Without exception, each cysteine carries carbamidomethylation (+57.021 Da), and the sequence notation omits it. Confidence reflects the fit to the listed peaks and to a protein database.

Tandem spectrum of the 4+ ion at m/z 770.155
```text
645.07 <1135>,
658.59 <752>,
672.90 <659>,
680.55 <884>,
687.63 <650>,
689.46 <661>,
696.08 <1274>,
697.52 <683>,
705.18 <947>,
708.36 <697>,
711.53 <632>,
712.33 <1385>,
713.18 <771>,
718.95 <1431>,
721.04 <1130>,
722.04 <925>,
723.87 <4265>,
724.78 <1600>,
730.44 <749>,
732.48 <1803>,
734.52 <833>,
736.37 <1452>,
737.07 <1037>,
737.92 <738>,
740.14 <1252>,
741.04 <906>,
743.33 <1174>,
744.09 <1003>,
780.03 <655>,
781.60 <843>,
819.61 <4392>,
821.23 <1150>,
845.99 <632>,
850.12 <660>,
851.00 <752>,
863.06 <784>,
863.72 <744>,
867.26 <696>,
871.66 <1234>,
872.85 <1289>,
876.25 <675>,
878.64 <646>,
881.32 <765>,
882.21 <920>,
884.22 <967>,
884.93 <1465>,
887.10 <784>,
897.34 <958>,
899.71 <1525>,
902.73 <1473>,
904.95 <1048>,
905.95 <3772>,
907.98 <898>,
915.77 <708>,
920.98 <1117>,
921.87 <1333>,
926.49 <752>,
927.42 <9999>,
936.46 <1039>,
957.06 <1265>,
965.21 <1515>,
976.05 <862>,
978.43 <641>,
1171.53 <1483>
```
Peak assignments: 936.46 [y8+], 737.07 [b15++]
Top candidate: DAIGATAHPHTMLGVTKQGLAAITM(+15.99)TRGNK
Posterior probability: 85%
Competing matches: anything else (prob. 15%)
Formula: C130H221N41O41S2; Theoretical neutral mass: 3076.5910 Da; Bond coverage: 2 of 29; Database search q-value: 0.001; Measured neutral mass: 3076.591 Da; Stretches of unproven order: D1-V15, T16-A22, I23-K30

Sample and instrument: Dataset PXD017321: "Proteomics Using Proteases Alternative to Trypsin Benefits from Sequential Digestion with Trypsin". Sample source (organism): Schizosaccharomyces pombe OY26. Sample conditions: strain: oy26; material: whole cell lysate; extract: in-gel digest with AspN. Enzyme: Asp-N. MS2 spectra: CID, acquired on LTQ Orbitrap Elite. Fragments were measured at unit resolution, so match them within 0.5 m/z.